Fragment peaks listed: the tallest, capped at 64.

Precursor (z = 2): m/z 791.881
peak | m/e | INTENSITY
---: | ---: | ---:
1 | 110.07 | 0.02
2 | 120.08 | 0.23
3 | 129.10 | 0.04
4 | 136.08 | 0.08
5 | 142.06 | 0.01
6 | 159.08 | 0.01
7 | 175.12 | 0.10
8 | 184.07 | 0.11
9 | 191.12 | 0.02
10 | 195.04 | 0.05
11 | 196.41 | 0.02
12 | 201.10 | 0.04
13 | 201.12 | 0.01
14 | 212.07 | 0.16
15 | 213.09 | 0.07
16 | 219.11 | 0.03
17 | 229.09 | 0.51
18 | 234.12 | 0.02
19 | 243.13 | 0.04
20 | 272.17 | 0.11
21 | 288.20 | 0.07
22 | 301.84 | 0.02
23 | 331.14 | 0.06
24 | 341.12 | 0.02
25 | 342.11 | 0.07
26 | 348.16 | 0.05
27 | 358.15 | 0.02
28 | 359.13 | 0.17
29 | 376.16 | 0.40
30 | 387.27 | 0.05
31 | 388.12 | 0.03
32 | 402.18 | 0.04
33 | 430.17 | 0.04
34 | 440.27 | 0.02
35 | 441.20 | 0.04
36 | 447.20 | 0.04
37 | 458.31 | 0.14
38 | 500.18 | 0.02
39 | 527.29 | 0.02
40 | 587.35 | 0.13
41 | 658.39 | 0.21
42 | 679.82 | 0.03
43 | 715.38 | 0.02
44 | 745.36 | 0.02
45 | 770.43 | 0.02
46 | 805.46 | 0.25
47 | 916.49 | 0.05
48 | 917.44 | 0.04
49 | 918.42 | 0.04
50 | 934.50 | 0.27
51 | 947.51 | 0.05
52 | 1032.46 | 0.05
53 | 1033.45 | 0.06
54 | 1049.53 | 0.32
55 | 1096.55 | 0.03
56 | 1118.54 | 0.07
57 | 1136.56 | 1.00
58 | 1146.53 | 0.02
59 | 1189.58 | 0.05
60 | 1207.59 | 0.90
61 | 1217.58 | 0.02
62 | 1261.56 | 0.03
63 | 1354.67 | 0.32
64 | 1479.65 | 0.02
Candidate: NNFASDEFAEAVLR, 0.99
Modified residues: none
Chemical formula: C69H103N19O24
Monoisotopic mass: 1581.7423 Da
Share of listed intensity explained: 81%
Bond coverage: 12 of 13
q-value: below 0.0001
Source protein: RNB domain-containing protein (SMACR_07544, A0A8S8ZWR5)
Observed mass: 1581.747 Da
Termini: one end was not made by the enzyme
Order taken from the database: none
Annotation: 120.08 = imm F, 159.08 = int AS, 175.12 = y1+, 191.12 = int FA-CO, 201.10 = a2+, 212.07 = b2-NH3+, 219.11 = int FA, 229.09 = b2+, 288.20 = y2+, 348.16 = a3+, 358.15 = b3-H2O+, 359.13 = b3-NH3+, 376.16 = b3+, 387.27 = y3+, 430.17 = b4-NH3+, 447.20 = b4+, 458.31 = y4+, 587.35 = y5+, 658.39 = y6+, 805.46 = y7+, 916.49 = y8-H2O+, 934.50 = y8+, 1049.53 = y9+, 1118.54 = y10-H2O+, 1136.56 = y10+, 1189.58 = y11-H2O+, 1207.59 = y11+, 1354.67 = y12+

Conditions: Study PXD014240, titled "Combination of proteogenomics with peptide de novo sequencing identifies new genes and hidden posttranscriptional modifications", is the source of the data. The sample is from Sordaria macrospora. Digestion enzyme: trypsin.